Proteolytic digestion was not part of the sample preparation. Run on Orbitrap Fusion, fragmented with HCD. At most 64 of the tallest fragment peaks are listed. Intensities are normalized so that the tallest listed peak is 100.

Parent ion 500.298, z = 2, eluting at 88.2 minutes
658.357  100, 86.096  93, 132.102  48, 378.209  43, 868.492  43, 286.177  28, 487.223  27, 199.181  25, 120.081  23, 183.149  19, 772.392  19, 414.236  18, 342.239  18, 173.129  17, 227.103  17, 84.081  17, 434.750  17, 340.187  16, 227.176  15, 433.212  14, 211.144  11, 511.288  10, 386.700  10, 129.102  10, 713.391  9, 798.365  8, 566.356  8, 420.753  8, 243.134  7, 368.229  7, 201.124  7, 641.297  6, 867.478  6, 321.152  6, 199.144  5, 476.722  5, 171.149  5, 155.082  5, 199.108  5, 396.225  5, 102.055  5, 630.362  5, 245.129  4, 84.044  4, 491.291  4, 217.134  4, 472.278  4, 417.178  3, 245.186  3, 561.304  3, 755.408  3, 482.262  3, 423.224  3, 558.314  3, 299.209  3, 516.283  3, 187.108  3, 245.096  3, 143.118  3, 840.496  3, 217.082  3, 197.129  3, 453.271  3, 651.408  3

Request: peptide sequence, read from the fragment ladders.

With a charge of 2+, the precursor at m/z 500.298 amounts to 998.581 Da as a neutral molecule.

Start at 19.018 (water plus a proton) and follow the y series from the C-terminus:
y1 132.102: +113.084 = L/I
y2 245.186: +113.084 = L/I
y3 342.239: +97.053 = P
The whole peptide (MH+) lies 657.35 above the last y ion, matching a gap, left open

b-ion series, N-terminus onward, starting at 1.007 (a proton):
b ion 299.209: +298.202 = a gap, left open
b ion 414.236: +115.027 = D
b ion 511.288: +97.052 = P
b ion 658.357: +147.069 = F
b ion 755.408: +97.051 = P
b ion 868.492: +113.084 = L/I
Last b ion to whole peptide (MH+, less water): 113.09 = L/I

Together the steps give {298.202}DPFPLL, with each open stretch written as its mass. L stands for leucine or isoleucine, which have the same mass.

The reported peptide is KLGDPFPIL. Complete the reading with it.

The gap of 298.202 is KLG, calculated 298.200.
Peptide mass: 998.580 Da (calculated).

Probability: 0.99
What each peak is:
y1 +L: 132.102
y2 +I: 245.186
y3 +P: 342.239
b3 +KLG: 299.209
b4 +D: 414.236
b5 +P: 511.288
b6 +F: 658.357
b7 +P: 755.408
b7^2: 378.209
b8 +I: 868.492
b8^2: 434.750
b4-H2O: 396.225
b4-NH3^2: 199.108
a6: 630.362
a8: 840.496
precursor-H2O^2: 491.291
int(PI-CO): 183.149
int(PI): 211.144
int(PF-CO): 217.134
int(PF): 245.129
int(GDPF): 417.178
K-NH3 immonium: 84.081
L/I immonium: 86.096
F immonium: 120.081
Looks chimeric with: LLPEIM[Oxidation]PGL, 2+, precursor 499.78. Ions: b2 227.176, y3 286.177, y4 433.212, b4 453.271, b5 566.356, b6 713.391, y7 772.392